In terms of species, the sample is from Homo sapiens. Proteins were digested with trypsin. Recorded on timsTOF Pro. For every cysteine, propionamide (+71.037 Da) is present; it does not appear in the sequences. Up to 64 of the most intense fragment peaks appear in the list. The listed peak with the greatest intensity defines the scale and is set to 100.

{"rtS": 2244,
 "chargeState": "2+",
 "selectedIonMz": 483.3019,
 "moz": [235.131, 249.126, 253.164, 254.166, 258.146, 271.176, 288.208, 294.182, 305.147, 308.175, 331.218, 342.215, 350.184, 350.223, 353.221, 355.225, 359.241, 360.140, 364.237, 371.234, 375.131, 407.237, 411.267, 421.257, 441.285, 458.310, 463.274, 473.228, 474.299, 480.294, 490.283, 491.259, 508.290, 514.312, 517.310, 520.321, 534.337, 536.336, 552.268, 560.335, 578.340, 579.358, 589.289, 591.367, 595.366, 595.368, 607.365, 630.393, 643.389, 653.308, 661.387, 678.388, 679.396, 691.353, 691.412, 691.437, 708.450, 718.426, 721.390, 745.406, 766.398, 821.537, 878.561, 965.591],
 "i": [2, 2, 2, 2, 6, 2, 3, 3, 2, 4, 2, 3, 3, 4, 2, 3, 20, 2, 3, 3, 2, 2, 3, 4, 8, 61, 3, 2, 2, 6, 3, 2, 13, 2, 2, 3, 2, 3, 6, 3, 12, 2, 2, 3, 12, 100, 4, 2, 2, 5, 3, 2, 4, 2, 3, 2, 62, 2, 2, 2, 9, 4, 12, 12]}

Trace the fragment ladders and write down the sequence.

The neutral mass calculated from the precursor m/z 483.3019 and charge 2+ is 964.589 Da.

y-ion series, C-terminus onward, starting at 19.018 (water plus a proton):
y2 288.208: +269.190 = tentatively L/I + R, order unknown
y3 359.241: +71.033 = A
y4 458.310: +99.069 = V
y5 595.368: +137.058 = H
y6 708.450: +113.082 = L/I
y7 821.537: +113.087 = L/I
y8 878.561: +57.024 = G
Whole peptide (MH+) minus the last y ion: 87.04 = S

The b series goes from the N-terminus, and its starting value is a proton (1.007):
b? 258.146: +257.139 = tentatively E + K, or R + T, order unknown
b? 371.234: +113.088 = L/I
b? 508.290: +137.056 = H
b? 607.365: +99.075 = V
b? 678.388: +71.023 = A
Between the last b ion and the whole peptide (MH+ - H2O): 269.20 = tentatively L/I + R, order unknown

These singly charged ions give only part of the sequence: SGLLHVA<269.190>. L = Leu or Ile.

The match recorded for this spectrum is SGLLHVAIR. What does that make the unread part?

IR weighs 269.185, for the gap of 269.190.
Whole peptide: calculated 964.582 Da, measured 964.589.

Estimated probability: 99%
Assigned peaks: b3 (258.146); y2-NH3 (271.176); y2 (288.208); internal HVA (308.175); y3-NH3 (342.215); internal LHV (350.223); b4-H2O (353.221); y3 (359.241); internal LLH (364.237); b4 (371.234); y7 2+ (411.267); internal GLLH (421.257); y4-NH3 (441.285); y4 (458.310); precursor-H2O 2+ (474.299); a5 (480.294); b5-H2O (490.283); b5 (508.290); y5-NH3 (578.340); y5 (595.368); b6 (607.365); b7 (678.388); y6 (708.450); y7 (821.537); y8 (878.561); precursor (965.591)